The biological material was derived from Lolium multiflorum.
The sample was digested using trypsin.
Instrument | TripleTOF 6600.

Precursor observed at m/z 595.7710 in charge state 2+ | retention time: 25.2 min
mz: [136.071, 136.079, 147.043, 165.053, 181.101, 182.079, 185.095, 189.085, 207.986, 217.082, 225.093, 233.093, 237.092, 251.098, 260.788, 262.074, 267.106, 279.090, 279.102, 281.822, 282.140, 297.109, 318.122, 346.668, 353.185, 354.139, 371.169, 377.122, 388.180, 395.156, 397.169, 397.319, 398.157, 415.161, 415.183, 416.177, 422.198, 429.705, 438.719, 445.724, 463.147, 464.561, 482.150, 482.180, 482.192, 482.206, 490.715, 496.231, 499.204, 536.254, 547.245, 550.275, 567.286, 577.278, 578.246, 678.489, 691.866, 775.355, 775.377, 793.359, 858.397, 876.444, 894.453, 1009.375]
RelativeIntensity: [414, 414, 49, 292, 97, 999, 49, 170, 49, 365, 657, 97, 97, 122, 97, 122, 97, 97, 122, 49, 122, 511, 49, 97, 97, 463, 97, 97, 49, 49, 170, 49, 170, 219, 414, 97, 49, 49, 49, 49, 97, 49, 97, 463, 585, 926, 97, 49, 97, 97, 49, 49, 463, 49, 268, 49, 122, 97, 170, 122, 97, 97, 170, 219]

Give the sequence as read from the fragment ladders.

Since the precursor at m/z 595.7710 has charge 2+, its neutral mass is 1189.527 Da.

The y ions, taken from the C-terminus, build up from water plus a proton (19.018):
y1 182.079: +163.061 = Y
y2 297.109: +115.030 = D
y3 398.157: +101.048 = T
y4 499.204: +101.047 = T
Subtracting the last y ion from MH+: 691.33 = an open gap

From the N-terminus, the b series, with one proton (1.007) as its origin:
b2 225.093: +224.086 = a gap that could be H + S
b3 354.139: +129.046 = E
b4 482.206: +128.067 = Q
b? 894.453: +412.247 = an open gap
Spacing between the final b ion and MH+ minus water: 278.07 = a gap that could be D + Y, or M + M(+15.99)

From b 482.206, y 499.204 and the neutral mass: 210.13 = a gap that could be L/I + P

Sequence with mass gaps: {224.086}EQ{210.13}TTDY.

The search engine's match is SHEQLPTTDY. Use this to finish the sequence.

224.086 Da is SH, whose residues add up to 224.091.
210.13 Da is LP, whose residues add up to 210.137.
Whole peptide: calculated 1189.525 Da, measured 1189.527.

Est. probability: 99%
Assignments: 182.079 y1 | 189.085 int(TD-28) | 217.082 int(TD) | 225.093 b2 | 267.106 int(HE) | 279.102 y2-18 | 297.109 y2 | 346.668 b6(2+) | 354.139 b3 | 388.180 b7-18(2+) | 398.157 y3 | 415.183 int(PTTD) | 438.719 b8-18(2+) | 482.206 b4 | 496.231 b9-18(2+) | 499.204 y4 | 577.278 b5-18 | 578.246 b5-17 | 775.377 b7-18 | 793.359 b7 | 876.444 b8-18 | 894.453 b8